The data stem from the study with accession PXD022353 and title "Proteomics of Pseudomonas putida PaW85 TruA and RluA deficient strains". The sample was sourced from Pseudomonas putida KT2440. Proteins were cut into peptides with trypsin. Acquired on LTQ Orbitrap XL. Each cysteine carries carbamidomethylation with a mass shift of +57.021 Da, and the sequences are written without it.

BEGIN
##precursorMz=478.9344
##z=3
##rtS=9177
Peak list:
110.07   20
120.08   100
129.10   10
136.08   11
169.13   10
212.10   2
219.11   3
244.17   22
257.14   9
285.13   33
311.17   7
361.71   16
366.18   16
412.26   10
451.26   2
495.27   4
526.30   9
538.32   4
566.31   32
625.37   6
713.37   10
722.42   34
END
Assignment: HFPLAFPVNPAPK
Est. probability: 99%
Chemical formula: C71H103N17O15; Precursor mass error: -0.4 ppm; Intensity explained: 89%; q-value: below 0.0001; From protein: ProQ/FinO domain-containing protein (PP_2182, Q88KV7); Species: Pseudomonas putida; Precursor neutral mass: 1433.781 Da; Stretches of unproven order: H1-F2, P3-L4, P10-A11, P12-K13
Marked peaks:
- y2, 244.17
- y4, 412.26
- y5, 526.30
- y6, 625.37
- y7, 722.42
- y7^2, 361.71
- b2, 285.13
- b4, 495.27
- b5, 566.31
- b6, 713.37
- y1-H2O, 129.10
- a2, 257.14
- NP internal, 212.10
- AF internal, 219.11
- PVN internal, 311.17
- imm(H), 110.07
- imm(F), 120.08